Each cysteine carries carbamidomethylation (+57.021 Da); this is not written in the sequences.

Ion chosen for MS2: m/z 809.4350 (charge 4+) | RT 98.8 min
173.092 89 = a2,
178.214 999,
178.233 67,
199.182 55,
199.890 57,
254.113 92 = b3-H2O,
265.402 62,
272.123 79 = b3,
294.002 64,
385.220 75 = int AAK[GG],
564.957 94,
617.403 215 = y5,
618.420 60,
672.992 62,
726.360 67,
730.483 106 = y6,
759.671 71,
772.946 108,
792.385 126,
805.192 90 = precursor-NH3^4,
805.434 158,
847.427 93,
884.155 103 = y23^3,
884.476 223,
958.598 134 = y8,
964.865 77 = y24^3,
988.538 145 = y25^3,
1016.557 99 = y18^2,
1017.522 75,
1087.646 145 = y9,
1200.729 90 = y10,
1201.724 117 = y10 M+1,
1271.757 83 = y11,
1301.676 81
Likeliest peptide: EAAAK[GG]TFEQLHSTIGHQALEDILPFLLK
Chance of being right: 90%
Precursor mass error: +0.8 ppm | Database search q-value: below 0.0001 | Source protein: Stalled ribosome sensor GCN1 (GCN1, Q92616) | Taxon: Homo sapiens | Observed mass: 3233.711 Da

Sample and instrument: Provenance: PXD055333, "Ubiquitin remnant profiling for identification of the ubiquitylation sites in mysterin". Taxonomy: Homo sapiens. Recorded for this sample: strain: HEK293T; material: cells; genotype: mysterin RING finger mutant (H4014N) overexpression; extract: K-ε-GG ubiquitin remnant peptide enrichment. Proteins were cut into peptides with trypsin. Instrument: Orbitrap Fusion Lumos (fragmentation by HCD).